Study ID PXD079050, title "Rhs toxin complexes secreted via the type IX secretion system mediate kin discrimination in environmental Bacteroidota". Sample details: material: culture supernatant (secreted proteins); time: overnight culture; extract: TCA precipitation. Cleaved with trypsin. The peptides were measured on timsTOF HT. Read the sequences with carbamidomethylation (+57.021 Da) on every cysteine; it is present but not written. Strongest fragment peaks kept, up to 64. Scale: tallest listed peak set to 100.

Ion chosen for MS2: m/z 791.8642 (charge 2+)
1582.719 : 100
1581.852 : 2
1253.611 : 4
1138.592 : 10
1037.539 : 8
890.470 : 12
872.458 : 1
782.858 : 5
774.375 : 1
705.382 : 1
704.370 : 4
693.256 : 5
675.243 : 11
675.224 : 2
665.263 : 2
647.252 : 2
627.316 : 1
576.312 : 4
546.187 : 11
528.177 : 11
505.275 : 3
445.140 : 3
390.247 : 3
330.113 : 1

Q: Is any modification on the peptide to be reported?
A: Yes, specifically cyclisation to pyroglutamate on the N-terminus.

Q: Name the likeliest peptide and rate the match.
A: (pyro)-QSMDTFVSQADKSR - very strong, 99%

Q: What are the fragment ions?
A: 330.113 b3, 390.247 y3, 445.140 b4, 505.275 y4, 528.177 b5-H2O, 546.187 b5, 576.312 y5, 627.316 y11²⁺, 665.263 a6, 675.243 b6-H2O, 693.256 b6, 704.370 y6, 774.375 y7-NH3, 782.858 p-H2O²⁺, 872.458 y8-H2O, 890.470 y8, 1037.539 y9, 1138.592 y10, 1253.611 y11, 1582.719 p

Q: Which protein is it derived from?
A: Tetratricopeptide repeat protein (D1631_17585, A0A3M7TKP4), residues 325 to 338 (shared; other genes: 1).

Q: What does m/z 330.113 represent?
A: The peak at m/z 330.113 belongs to b3, i.e. the first 3 residues (QSM), charge 1+.

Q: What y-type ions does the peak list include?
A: y3, y4, y5, y6, y8, y9, y10 and y11.

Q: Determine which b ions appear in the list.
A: b3, b4, b5 and b6.